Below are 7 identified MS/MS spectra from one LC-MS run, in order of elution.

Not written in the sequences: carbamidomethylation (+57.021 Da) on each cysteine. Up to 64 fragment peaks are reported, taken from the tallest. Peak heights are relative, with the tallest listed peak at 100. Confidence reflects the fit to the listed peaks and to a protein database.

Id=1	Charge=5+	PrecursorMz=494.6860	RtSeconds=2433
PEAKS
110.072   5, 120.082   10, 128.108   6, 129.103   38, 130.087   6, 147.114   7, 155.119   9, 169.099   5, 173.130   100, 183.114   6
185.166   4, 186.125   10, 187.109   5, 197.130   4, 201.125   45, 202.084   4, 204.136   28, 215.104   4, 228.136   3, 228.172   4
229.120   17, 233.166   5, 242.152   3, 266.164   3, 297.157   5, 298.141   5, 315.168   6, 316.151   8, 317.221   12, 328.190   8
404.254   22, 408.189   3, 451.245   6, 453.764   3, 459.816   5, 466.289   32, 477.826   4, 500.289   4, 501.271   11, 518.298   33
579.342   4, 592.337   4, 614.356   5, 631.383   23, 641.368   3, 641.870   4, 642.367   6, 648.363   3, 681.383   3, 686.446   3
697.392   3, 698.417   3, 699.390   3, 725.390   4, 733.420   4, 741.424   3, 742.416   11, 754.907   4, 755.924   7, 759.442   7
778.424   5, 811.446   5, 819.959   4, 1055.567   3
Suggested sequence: TVDLVKGQHKSKEFLQINSLGK - good, 90%
Backbone bonds with an ion: 9 of 21
Ions assigned: Imm-H at 110.072 | Imm-F at 120.082 | y_1-H2O at 129.103 | y_1-NH3 at 130.087 | y_1 at 147.114 | a_2 at 173.130 | b_2-H2O at 183.114 | y_2-H2O at 186.125 | y_2-NH3 at 187.109 | b_2 at 201.125 | internal-NS at 202.084 | y_2 at 204.136 | internal-VD at 215.104 | internal-IN at 228.136 | internal-VK at 228.172 | internal-DL at 229.120 | internal-LQ at 242.152 | internal-HK at 266.164 | internal-INS-H2O at 297.157 | b_3-H2O at 298.141 | internal-INS at 315.168 | b_3 at 316.151 | y_3 at 317.221 | internal-VDL at 328.190 | y_4 at 404.254 | internal-KGQH at 451.245 | y_5-H2O at 500.289 | y_5-NH3 at 501.271 | y_5 at 518.298 | y_6-NH3 at 614.356 | y_6 at 631.383 | y_7-NH3 at 742.416 | y_7 at 759.442

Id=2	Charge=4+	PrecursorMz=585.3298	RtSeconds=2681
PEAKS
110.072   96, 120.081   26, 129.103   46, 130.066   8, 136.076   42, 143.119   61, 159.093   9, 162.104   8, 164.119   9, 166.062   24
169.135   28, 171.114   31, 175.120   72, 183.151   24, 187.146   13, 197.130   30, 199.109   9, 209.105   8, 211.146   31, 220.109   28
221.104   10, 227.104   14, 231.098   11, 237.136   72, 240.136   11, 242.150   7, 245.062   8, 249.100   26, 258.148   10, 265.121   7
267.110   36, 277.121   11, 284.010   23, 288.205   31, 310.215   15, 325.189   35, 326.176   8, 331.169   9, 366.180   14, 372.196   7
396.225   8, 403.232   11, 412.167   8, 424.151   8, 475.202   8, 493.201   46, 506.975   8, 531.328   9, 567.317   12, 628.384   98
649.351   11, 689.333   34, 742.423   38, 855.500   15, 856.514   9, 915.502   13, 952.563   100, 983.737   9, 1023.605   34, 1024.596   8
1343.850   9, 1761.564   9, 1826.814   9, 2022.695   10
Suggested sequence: VAPDEHPILLTEAPLNPKIN(deam)R - good, 90%
Backbone bonds with an ion: 8 of 20
Ions assigned: Imm-H at 110.072 | a_2 at 143.119 | b_2 at 171.114 | y_1 at 175.120 | internal-PLN at 325.189 | internal-APLN at 396.225 | y_3 at 403.232 | y_4 at 531.328 | y_5 at 628.384 | b_12-H2O++ at 649.351 | internal-PDEHPI at 689.333 | y_6 at 742.423 | y_8 at 952.563 | y_9 at 1023.605

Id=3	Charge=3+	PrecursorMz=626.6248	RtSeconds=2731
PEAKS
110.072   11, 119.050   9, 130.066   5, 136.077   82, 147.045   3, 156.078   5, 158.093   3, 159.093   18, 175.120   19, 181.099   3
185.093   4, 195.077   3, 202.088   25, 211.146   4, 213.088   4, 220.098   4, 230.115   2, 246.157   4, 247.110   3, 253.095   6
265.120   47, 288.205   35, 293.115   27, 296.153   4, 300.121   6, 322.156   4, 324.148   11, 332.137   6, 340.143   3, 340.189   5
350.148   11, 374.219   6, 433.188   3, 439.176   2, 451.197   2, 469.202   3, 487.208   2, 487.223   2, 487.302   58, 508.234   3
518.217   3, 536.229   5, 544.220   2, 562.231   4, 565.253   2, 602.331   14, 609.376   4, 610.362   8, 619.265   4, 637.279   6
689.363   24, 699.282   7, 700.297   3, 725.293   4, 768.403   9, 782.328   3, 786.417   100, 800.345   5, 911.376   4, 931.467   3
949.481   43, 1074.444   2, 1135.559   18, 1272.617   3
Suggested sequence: YQ(deam)TPDHWYPSDLQAR - firm, 99%
Backbone bonds with an ion: 11 of 14
Ions assigned: Imm-H at 110.072 | Imm-Y at 136.077 | y_1-NH3 at 158.093 | Imm-W at 159.093 | y_1 at 175.120 | internal-PS at 185.093 | internal-PD at 213.088 | y_2 at 246.157 | internal-DH at 253.095 | a_2 at 265.120 | b_2 at 293.115 | internal-HW-CO at 296.153 | internal-PSD at 300.121 | internal-HW at 324.148 | internal-PDH at 350.148 | y_3 at 374.219 | internal-DHW at 439.176 | internal-TPDH at 451.197 | y_4 at 487.302 | internal-PDHW at 536.229 | y_5 at 602.331 | y_6 at 689.363 | b_6-H2O at 725.293 | y_7-H2O at 768.403 | y_7 at 786.417 | b_7-H2O at 911.376 | y_8-H2O at 931.467 | y_8 at 949.481 | b_8-H2O at 1074.444 | y_9 at 1135.559 | y_10 at 1272.617

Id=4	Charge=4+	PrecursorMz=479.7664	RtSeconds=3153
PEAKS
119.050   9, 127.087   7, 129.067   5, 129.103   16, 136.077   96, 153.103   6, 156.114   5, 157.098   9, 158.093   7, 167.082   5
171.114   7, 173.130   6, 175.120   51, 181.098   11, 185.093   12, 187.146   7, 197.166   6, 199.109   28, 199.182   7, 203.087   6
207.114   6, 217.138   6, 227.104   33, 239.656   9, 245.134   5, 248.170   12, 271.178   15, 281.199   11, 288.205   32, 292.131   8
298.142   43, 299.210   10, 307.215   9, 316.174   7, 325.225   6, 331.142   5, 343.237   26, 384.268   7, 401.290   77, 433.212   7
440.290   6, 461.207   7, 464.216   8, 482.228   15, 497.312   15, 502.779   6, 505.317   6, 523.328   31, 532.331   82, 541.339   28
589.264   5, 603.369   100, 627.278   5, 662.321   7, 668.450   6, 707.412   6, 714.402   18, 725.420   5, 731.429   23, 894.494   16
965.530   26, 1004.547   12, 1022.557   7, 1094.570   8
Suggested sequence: KTLPTPSPEAYQAMLLR - firm, 99%
Backbone bonds with an ion: 13 of 16
Ions assigned: Imm-Y at 136.077 | internal-PS-CO at 157.098 | y_1-NH3 at 158.093 | internal-PS-H2O at 167.082 | internal-PT-CO at 171.114 | y_1 at 175.120 | internal-PT-H2O at 181.098 | internal-PS at 185.093 | internal-PT at 199.109 | internal-AM at 203.087 | internal-ML-CO at 217.138 | internal-PE at 227.104 | internal-ML at 245.134 | y_2-NH3 at 271.178 | y_2 at 288.205 | internal-YQ at 292.131 | internal-PEA at 298.142 | internal-AML at 316.174 | b_3-H2O at 325.225 | b_3 at 343.237 | y_3-NH3 at 384.268 | y_3 at 401.290 | b_4 at 440.290 | internal-PEAY at 461.207 | internal-PSPEA at 482.228 | b_10-H2O++ at 502.779 | b_5-H2O at 523.328 | y_4 at 532.331 | b_5 at 541.339 | internal-PEAYQ at 589.264 | y_5 at 603.369 | b_7-H2O at 707.412 | y_6-NH3 at 714.402 | b_7 at 725.420 | y_6 at 731.429 | y_7 at 894.494 | y_8 at 965.530 | b_10-H2O at 1004.547 | b_10 at 1022.557 | y_9 at 1094.570

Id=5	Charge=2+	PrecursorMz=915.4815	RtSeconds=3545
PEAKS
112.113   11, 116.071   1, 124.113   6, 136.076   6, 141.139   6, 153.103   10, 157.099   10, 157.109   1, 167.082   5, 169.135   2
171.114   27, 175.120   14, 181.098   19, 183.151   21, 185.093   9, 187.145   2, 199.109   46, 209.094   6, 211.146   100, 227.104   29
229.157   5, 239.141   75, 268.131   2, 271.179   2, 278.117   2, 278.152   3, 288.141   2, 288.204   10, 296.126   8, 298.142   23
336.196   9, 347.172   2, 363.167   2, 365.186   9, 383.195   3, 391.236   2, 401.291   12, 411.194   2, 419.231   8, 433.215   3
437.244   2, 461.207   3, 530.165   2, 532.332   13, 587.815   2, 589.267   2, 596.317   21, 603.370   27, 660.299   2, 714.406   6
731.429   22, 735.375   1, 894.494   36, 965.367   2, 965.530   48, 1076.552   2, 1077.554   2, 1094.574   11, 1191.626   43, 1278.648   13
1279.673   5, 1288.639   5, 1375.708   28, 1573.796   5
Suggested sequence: (ac)-TLPTPSPEAYQAMLLR - firm, 99%
Backbone bonds with an ion: 12 of 15
Ions assigned: a_1 at 116.071 | Imm-Y at 136.076 | internal-PS-CO at 157.099 | y_1-H2O at 157.109 | internal-PS-H2O at 167.082 | internal-PT-CO at 171.114 | y_1 at 175.120 | internal-PT-H2O at 181.098 | internal-LP-CO at 183.151 | internal-PS at 185.093 | internal-PT at 199.109 | internal-PE-H2O at 209.094 | internal-LP at 211.146 | internal-PE at 227.104 | a_2 at 229.157 | b_2-H2O at 239.141 | y_2-NH3 at 271.179 | y_2 at 288.204 | internal-PEA at 298.142 | b_3-H2O at 336.196 | internal-AYQ at 363.167 | internal-PTPS at 383.195 | y_3 at 401.291 | b_4-H2O at 437.244 | internal-PEAY at 461.207 | y_4 at 532.332 | internal-PEAYQ at 589.267 | y_10++ at 596.317 | y_5 at 603.370 | internal-PEAYQA at 660.299 | y_6-NH3 at 714.406 | y_6 at 731.429 | y_7 at 894.494 | y_8 at 965.530 | y_9-H2O at 1076.552 | y_9-NH3 at 1077.554 | y_9 at 1094.574 | y_10 at 1191.626 | y_11 at 1278.648 | y_12 at 1375.708

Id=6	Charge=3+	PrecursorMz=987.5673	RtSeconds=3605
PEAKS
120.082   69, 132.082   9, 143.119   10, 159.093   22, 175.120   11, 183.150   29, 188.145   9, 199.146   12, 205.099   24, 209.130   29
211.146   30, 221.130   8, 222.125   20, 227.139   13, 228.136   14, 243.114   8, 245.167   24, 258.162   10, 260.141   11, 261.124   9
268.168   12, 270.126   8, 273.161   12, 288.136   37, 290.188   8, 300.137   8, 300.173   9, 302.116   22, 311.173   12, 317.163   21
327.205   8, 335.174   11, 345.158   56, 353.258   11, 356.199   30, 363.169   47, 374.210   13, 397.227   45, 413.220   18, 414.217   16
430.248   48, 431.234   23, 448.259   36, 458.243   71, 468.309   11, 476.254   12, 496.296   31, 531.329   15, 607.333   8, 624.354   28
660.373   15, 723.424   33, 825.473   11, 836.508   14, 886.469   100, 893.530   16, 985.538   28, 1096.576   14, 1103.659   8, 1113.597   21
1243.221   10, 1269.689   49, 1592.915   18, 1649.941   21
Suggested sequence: GTFGIPLWVQVLGPLIGVQVPEEKVER - good, 90%
Backbone bonds with an ion: 11 of 26
Ions assigned: Imm-F at 120.082 | Imm-W at 159.093 | y_1 at 175.120 | internal-IP-CO at 183.150 | internal-FG at 205.099 | internal-IP at 211.146 | internal-VQ at 228.136 | internal-GIP at 268.168 | b_3-H2O at 288.136 | internal-LW at 300.173 | internal-VQV at 327.205 | a_4 at 335.174 | b_4-H2O at 345.158 | b_4 at 363.169 | internal-PLW at 397.227 | internal-WVQ at 414.217 | a_5 at 448.259 | b_5-H2O at 458.243 | b_5 at 476.254 | internal-PLWV at 496.296 | y_4 at 531.329 | internal-PLWVQ at 624.354 | y_5 at 660.373 | internal-PLWVQV at 723.424 | y_15++ at 825.473 | y_7 at 886.469 | y_8 at 985.538 | y_9-NH3 at 1096.576 | y_9 at 1113.597 | y_22++ at 1243.221 | y_11 at 1269.689 | y_14 at 1592.915 | y_15 at 1649.941

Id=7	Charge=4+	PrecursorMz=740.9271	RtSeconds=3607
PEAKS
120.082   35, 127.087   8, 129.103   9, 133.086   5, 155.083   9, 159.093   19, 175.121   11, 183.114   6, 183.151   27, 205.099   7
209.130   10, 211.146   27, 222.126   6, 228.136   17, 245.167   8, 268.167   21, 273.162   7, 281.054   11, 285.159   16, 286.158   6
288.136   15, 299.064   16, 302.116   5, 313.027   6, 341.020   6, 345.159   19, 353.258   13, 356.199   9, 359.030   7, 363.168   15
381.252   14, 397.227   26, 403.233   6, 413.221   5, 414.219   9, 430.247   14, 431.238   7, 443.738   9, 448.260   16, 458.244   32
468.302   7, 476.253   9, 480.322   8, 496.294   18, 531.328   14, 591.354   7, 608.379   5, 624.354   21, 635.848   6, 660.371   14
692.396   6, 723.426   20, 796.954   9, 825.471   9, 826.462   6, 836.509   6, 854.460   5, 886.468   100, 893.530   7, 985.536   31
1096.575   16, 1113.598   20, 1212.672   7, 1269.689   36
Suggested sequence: GTFGIPLWVQVLGPLIGVQVPEEKVER - firm, 98%
Backbone bonds with an ion: 13 of 26
Ions assigned: Imm-F at 120.082 | internal-GP-CO at 127.087 | internal-GP at 155.083 | Imm-W at 159.093 | y_1 at 175.121 | internal-IP-CO at 183.151 | internal-FG at 205.099 | internal-IP at 211.146 | internal-VQ at 228.136 | internal-GIP at 268.167 | internal-GVQ at 285.159 | internal-WV at 286.158 | b_3-H2O at 288.136 | b_4-H2O at 345.159 | b_4 at 363.168 | internal-GIPL at 381.252 | internal-PLW at 397.227 | y_3 at 403.233 | internal-WVQ at 414.219 | y_7++ at 443.738 | a_5 at 448.260 | b_5-H2O at 458.244 | b_5 at 476.253 | internal-PLIGV at 480.322 | internal-PLWV at 496.294 | y_4 at 531.328 | internal-PLIGVQ at 608.379 | internal-PLWVQ at 624.354 | y_5 at 660.371 | internal-PLWVQV at 723.426 | y_14++ at 796.954 | y_15++ at 825.471 | b_8-H2O at 854.460 | y_7 at 886.468 | y_8 at 985.536 | y_9-NH3 at 1096.575 | y_9 at 1113.598 | y_10 at 1212.672 | y_11 at 1269.689

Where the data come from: The sample analysed here came from Homo sapiens. Protein digestion was performed with trypsin. Fragmentation: HCD.